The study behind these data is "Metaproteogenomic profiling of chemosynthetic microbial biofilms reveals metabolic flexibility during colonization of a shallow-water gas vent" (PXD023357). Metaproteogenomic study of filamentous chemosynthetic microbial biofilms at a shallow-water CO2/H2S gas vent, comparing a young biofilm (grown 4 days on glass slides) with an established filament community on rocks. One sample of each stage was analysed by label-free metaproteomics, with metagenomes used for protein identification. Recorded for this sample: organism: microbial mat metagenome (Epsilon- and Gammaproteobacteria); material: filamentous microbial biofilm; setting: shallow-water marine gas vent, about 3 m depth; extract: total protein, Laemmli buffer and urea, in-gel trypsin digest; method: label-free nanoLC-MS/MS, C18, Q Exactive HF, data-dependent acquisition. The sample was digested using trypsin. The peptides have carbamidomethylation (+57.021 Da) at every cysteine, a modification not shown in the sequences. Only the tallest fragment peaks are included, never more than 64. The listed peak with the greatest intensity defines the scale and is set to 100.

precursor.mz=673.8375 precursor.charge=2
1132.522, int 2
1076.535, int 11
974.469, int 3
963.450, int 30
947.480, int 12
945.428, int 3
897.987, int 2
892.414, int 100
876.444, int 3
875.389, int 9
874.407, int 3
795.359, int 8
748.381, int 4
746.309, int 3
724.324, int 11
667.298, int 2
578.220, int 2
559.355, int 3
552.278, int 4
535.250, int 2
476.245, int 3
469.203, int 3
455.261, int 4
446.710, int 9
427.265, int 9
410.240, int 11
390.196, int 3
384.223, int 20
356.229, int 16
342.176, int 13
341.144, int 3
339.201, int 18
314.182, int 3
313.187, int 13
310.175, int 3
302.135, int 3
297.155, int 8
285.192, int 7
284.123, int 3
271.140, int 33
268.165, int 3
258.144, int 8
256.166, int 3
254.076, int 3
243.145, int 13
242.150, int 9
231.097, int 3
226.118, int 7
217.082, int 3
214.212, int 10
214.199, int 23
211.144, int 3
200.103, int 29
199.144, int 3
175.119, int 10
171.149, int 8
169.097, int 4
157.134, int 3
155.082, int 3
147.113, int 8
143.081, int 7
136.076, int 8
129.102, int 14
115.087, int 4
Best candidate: AAGALAPAGDQNYK 99%
Modified residues: none; Chemical formula: C58H91N17O20; Calculated monoisotopic mass: 1345.6626 Da; Error: -1.6 ppm; Matched intensity: 69%; Measured neutral mass: 1345.660 Da; Order not shown by the fragments: Q11-N12
Assigned peaks:
  892.41 y8
  271.14 b4
  963.45 y9
  200.10 b3
  384.22 b5
  356.23 a5
  129.10 y1-H2O
  243.15 a4
  313.19 AGAL internal
  724.32 y6
  1076.54 y10
  875.39 y8-NH3
  242.15 GAL internal
  446.71 y8++
  427.27 a6
  795.36 y7
  136.08 imm(Y)
  297.16 APAG internal
  147.11 y1
  143.08 b2
  226.12 PAG internal
  455.26 b6
  169.10 AP internal
  115.09 a2
  552.28 y4
  310.18 y2
  341.14 PAGD internal
  874.41 y8-H2O
  469.20 PAGDQ internal
  256.17 ALA internal
  667.30 y5
  535.25 y4-NH3